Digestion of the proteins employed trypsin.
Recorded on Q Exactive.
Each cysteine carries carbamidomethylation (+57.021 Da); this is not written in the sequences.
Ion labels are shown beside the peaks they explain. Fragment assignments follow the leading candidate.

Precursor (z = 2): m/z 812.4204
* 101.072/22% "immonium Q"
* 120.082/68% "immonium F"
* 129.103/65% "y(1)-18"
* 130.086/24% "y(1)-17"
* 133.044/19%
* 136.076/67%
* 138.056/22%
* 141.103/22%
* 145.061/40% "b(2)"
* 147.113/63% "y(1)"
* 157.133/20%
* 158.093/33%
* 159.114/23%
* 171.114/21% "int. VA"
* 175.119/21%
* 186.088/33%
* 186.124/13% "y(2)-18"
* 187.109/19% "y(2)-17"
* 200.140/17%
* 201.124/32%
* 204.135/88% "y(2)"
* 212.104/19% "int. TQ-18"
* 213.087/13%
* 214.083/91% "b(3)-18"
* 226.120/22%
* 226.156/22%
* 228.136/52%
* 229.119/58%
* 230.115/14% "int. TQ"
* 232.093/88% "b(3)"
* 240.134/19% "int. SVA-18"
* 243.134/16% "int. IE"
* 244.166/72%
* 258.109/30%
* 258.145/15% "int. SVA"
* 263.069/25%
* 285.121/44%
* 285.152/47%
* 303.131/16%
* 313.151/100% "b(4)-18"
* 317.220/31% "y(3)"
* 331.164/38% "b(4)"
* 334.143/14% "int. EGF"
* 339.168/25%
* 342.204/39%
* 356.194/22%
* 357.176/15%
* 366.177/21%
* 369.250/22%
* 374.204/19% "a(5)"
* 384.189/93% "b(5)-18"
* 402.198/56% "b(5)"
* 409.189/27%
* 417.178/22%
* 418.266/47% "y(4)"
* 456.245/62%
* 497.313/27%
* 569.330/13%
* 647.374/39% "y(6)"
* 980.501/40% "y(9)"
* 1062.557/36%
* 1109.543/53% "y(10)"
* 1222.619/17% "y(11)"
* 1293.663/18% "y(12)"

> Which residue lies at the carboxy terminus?
Lysine, K.

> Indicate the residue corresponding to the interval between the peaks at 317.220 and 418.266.
The interval measures 101.046 and matches threonine (T), residue mass 101.048.

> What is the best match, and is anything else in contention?
1. SGSVAIEGFETQTIGK: 0.99

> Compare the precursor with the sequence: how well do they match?
The error is +6.8 ppm relative to the theoretical m/z of 812.4149.